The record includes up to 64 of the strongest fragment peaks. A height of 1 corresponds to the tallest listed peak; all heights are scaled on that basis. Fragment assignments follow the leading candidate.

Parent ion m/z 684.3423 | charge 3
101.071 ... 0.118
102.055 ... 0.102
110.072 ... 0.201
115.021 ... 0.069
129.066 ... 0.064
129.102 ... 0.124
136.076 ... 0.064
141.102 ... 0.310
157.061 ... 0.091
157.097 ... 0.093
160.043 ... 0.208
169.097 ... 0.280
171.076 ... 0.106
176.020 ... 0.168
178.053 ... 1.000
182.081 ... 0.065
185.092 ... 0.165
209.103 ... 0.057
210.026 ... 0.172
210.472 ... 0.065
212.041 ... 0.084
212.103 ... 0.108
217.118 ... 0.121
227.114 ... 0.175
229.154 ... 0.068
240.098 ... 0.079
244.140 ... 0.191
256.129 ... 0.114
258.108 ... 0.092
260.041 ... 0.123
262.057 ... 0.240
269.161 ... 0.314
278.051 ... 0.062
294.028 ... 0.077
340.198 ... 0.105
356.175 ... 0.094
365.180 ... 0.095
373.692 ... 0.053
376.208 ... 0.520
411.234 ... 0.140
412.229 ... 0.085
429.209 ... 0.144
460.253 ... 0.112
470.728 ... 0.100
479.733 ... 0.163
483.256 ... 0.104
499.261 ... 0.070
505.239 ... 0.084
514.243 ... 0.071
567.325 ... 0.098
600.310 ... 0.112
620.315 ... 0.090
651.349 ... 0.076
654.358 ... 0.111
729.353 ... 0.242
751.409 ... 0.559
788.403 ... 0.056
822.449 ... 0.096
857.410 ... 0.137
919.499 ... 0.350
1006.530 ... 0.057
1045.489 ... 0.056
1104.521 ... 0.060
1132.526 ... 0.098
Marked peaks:
269.161	y(2)
340.198	y(3)
411.234	y(4)
567.325	y(6)
654.358	y(7)
751.409	y(8)
376.208	y(8)++
822.449	y(9)
919.499	y(10)
460.253	y(10)++
1006.530	y(11)
244.140	b(2)
412.229	b(4)
499.261	b(5)
600.310	b(6)
729.353	b(7)
365.180	b(7)++
857.410	b(8)
429.209	b(8)++
479.733	b(9)++
1045.489	b(10)
1132.526	b(11)
227.114	b(2)-NH3
356.175	b(7)-H2O++
470.728	b(9)-H2O++
514.243	b(10)-H2O++
1104.521	a(11)
129.102	internal GV-CO
141.102	internal PA-CO
157.097	internal GV
169.097	internal PA
185.092	internal SP
209.103	internal AH
240.098	internal EQ-H2O
256.129	internal PAS
258.108	internal EQ
483.256	internal PSGVAA
101.071	imm. Q
102.055	imm. E
110.072	imm. H
Proposed peptides:
1. SRPASTEQTSSPAPSGVAAHL (0.99)
Mods: none
Calculated monoisotopic mass: 2050.0079 Da
Precursor error: -1.4 ppm
Matched intensity: 65%
Neutral mass: 2050.005 Da
Residues whose order the peaks leave open: S1-R2, P3-A4, G16-V17, H20-L21

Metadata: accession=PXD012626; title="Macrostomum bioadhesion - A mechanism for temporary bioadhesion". Material from Macrostomum lignano was analysed. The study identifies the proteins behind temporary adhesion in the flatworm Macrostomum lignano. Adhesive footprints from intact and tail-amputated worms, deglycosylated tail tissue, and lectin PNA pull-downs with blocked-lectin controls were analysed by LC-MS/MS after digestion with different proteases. Sample details: strain: DV1; material: adhesive footprints. Enzyme: chymotrypsin. Instrument = Q Exactive; fragmentation = HCD.